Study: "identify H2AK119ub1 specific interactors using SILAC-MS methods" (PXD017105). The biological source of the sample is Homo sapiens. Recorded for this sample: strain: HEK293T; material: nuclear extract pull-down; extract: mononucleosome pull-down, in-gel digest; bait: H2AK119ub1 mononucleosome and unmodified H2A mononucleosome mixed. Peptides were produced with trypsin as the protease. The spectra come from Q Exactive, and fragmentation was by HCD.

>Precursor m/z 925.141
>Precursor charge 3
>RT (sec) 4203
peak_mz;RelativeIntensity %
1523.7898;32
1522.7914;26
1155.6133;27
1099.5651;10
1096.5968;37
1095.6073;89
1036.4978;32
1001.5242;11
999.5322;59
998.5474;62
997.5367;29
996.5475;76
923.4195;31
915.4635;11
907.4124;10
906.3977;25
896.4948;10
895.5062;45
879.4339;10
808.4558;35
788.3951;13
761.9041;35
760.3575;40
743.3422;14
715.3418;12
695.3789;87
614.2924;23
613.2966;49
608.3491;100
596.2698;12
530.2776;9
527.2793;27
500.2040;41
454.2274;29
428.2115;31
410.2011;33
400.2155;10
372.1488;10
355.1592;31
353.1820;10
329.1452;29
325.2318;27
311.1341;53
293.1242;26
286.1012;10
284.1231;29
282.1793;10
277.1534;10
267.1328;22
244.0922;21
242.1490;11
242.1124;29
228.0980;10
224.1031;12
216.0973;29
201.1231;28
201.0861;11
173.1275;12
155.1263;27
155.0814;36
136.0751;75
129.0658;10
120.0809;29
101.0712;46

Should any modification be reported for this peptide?
Yes, as follows: a heavy SILAC label on K26.

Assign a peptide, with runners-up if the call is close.
NEQQLFYISQPGSSVVTSLSPGEAVK[+8.0142] - very high

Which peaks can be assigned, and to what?
y1 155.13; y3 325.23; y6 608.35; y7 695.38; y8 808.46; y9 895.51; y10 996.55; y11 1095.61; y16 1522.79; y16^2 761.90; b2 244.09; b3 372.15; b4 500.20; b5 613.30; b6 760.36; b7 923.42; b8 1036.50; y20-H2O^2 998.55; b5-NH3 596.27; b6-NH3 743.34; b7-NH3 906.40; a2 216.10; int(PG) 155.08; int(IS-CO) 173.13; int(EA) 201.09; int(IS) 201.12; int(PGS-H2O) 224.10; int(PGS) 242.11; int(QL) 242.15; int(YI) 277.15; int(PGE) 284.12; int(PGSS) 329.15; int(PGEA) 355.16; int(PGSSV) 428.21; int(PGEAV) 454.23; int(PGSSVV) 527.28; imm. Q 101.07; imm. F 120.08; imm. Y 136.08; y16 iso1 1523.79

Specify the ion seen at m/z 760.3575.
m/z: 760.3575 | Ion: b6 | Description: the first 6 residues (NEQQLF), charge 1+

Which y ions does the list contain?
y1, y3, y6, y7, y8, y9, y10, y11 and y16.

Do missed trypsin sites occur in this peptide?
Zero.

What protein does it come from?
Double-strand break repair protein MRE11 (MRE11, P49959), residues 256 to 281.